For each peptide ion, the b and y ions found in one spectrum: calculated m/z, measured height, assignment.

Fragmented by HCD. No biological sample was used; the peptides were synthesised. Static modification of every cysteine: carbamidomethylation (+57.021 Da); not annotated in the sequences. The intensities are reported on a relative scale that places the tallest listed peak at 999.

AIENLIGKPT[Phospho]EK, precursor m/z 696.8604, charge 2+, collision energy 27
147.113	80	y1
185.128	270	b2
276.155	130	y2
314.171	150	b3
428.214	310	b4
540.278	90	y9²⁺
541.298	669	b5
554.222	260	y4
604.800	310	y10²⁺
654.382	230	b6
661.342	40	y11²⁺
682.317	110	y5
711.404	40	b7
739.339	999	y6
839.499	100	b8
852.423	779	y7
936.551	20	b9
965.507	170	y8
1079.550	190	y9
1208.592	130	y10
1246.608	40	b11

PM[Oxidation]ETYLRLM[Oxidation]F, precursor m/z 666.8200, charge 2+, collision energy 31
166.086	50	y1
245.095	999	b2
313.122	110	y2
374.138	330	b3
426.206	50	y3
454.221	70	b7²⁺
475.186	140	b4
480.255	20	y7²⁺
510.763	110	b8²⁺
582.307	270	y4
584.280	300	b9²⁺
618.294	90	y9²⁺
638.249	40	b5
695.391	280	y5
751.333	30	b6
858.454	350	y6
907.434	50	b7
959.502	509	y7
1020.518	40	b8
1088.544	869	y8
1235.580	230	y9

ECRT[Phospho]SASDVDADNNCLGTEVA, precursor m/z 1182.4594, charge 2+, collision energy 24
189.123	50	y2
318.166	120	y3
419.214	110	y4
446.182	90	b3
476.235	210	y5
589.319	290	y6
627.196	120	b4
749.350	190	y7
785.265	300	b6
808.288	70	b14²⁺
863.393	150	y8
872.297	170	b7
944.846	220	b16²⁺
973.356	170	b17²⁺
977.436	190	y9
987.324	240	b8
1023.880	350	b18²⁺
1086.392	749	b9
1088.401	999	b19²⁺
1092.463	220	y10
1137.936	899	b20²⁺
1163.500	170	y11
1201.419	390	b10
1272.456	290	b11
1278.527	230	y12
1387.483	230	b12
1501.526	100	b13
1579.654	110	y15
1615.569	110	b14
1888.684	100	b16

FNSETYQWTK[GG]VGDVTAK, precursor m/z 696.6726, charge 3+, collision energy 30
147.113	200	y1
218.150	160	y2
262.119	589	b2
319.198	260	y3
349.151	80	b3
418.266	250	y4
466.264	100	y8²⁺
478.193	60	b4
516.788	180	y9²⁺
533.293	100	y5
579.241	70	b5
590.314	999	y6
609.828	230	y10²⁺
673.857	70	y11²⁺
689.383	839	y7
755.388	110	y12²⁺
805.912	130	y13²⁺
913.950	250	y15²⁺
931.521	440	y8
970.971	50	y16²⁺
971.453	80	b16²⁺
1032.568	569	y9
1218.648	450	y10
1346.706	110	y11
1509.770	50	y12

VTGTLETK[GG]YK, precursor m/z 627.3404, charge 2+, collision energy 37
147.113	130	y1
201.123	519	b2
258.145	30	b3
310.176	330	y2
359.193	80	b4
448.248	20	y6²⁺
472.277	10	b5
498.772	10	y7²⁺
552.314	609	y3
653.362	999	y4
782.404	949	y5
895.488	539	y6
996.536	190	y7
1053.557	639	y8
1154.605	210	y9

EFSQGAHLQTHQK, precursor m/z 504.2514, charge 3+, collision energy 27
147.113	20	y1
275.171	40	y2
277.118	50	b2
377.714	30	y6²⁺
446.243	100	y7²⁺
481.762	70	y8²⁺
510.273	999	y9²⁺
513.278	50	y4
574.302	180	y10²⁺
617.818	969	y11²⁺
641.337	40	y5
682.821	10	b12²⁺
691.352	50	y12²⁺
754.421	60	y6
891.480	20	y7
1019.538	20	y9

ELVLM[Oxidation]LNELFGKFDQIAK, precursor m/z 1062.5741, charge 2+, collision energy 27
218.150	125	y2
459.293	125	y4
891.977	250	y15²⁺
906.504	250	y8
941.511	125	y16²⁺
1053.573	999	y9